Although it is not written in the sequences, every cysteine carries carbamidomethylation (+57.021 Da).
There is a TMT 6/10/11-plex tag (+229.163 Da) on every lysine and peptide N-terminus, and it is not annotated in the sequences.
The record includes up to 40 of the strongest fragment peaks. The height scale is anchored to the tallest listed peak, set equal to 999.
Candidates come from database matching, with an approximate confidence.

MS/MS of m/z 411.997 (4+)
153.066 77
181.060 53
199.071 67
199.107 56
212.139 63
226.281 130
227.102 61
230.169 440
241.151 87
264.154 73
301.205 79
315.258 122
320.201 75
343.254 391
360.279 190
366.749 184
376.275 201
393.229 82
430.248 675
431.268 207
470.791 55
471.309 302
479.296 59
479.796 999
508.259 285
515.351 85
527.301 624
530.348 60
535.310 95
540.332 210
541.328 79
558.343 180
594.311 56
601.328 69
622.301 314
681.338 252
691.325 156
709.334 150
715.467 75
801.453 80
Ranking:
1) LQSEPESIRK - 99%
Bonds covered: 7 of 9 | From protein: Clathrin light chain A (CLTA, P09496) | Residues: 103-112 | Species: Homo sapiens
What each peak is: 199.107 = EP-CO internal, 227.102 = EP internal, 230.169 = cleaved tag, 315.258 = a1, 320.201 = y6 3+, 343.254 = b1, 366.749 = y4 2+, 376.275 = y1, 431.268 = y5 2+, 470.791 = y6-H2O 2+, 471.309 = b2, 479.796 = y6 2+, 515.351 = y2-NH3, 530.348 = a3, 535.310 = y7-H2O 2+, 540.332 = b3-H2O, 558.343 = b3, 715.467 = y4-NH3

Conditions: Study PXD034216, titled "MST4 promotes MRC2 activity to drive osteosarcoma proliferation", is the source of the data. The sample was prepared from Homo sapiens. Experimental condition: strain: SaOS-2; material: osteosarcoma cells; tmt mix: MST4 overexpression and empty vector control, three replicates each. The digest was prepared with trypsin. For these measurements the instrument was Orbitrap Fusion and fragmentation was done by HCD.